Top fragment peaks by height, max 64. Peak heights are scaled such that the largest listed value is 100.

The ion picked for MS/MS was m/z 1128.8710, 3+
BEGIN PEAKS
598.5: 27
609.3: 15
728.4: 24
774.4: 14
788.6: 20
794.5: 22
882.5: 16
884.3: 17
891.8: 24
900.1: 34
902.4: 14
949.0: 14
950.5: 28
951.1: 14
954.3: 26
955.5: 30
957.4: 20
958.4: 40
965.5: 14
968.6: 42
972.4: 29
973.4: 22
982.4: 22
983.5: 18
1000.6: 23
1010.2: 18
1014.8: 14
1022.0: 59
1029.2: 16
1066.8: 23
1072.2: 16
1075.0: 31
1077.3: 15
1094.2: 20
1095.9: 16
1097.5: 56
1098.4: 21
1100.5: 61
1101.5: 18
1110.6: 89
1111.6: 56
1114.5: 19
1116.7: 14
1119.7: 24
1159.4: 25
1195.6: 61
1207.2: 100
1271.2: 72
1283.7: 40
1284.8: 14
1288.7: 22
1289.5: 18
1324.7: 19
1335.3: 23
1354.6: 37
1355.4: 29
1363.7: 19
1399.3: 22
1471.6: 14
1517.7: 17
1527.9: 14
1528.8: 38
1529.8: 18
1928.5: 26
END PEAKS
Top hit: ESLEEAGGAGAPGSEKPQSMFEPPQVSSPVQEK
Match probability: 0.90
PTMs: none
Molecular formula: C144H226N38O54S
Monoisotopic mass: 3383.5827 Da
Intensity explained: 34%
Bond coverage: 12 of 32
Source protein: PALM2 and AKAP2 fusion (PALM2AKAP2, A0A8I3NMJ8)
Location: 1298-1330
Order not fixed by the main ion series: E1-E5, G8-A9, G10-A11, P12-E15, P17-S19, P23-V26, S27-K33
Interpreted peaks: 598.5 y11++ | 774.4 y7 | 891.8 b19++ | 954.3 b11-H2O | 957.4 b20++ | 958.4 y17++ | 972.4 b11 | 973.4 b11 13C | 1022.0 y18++ | 1095.9 b22++ | 1195.6 y11 | 1207.2 y22++ | 1271.2 y24++ | 1324.7 y12 | 1335.3 y26++ | 1363.7 y27++ | 1399.3 y28++ | 1471.6 y13

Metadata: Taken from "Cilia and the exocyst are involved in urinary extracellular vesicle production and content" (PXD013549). Species sampled: Canis lupus familiaris. The study asks how the exocyst subunit Exoc5, needed for ciliogenesis, affects the number and protein content of extracellular vesicles released by kidney tubule (MDCK) cells. Vesicles from control, Exoc5 knockdown and EXOC5 overexpressing MDCK cells, each in triplicate, were analysed by shotgun proteomics. Conditions of this sample: strain: MDCK; material: extracellular vesicles from conditioned medium; medium: MEM with 5% exosome-depleted FBS; extract: ultracentrifugation pellet, tryptic digest. Digested with trypsin. Instrument | LTQ Orbitrap Elite. The fragment scans are low resolution (about ±0.5 m/z).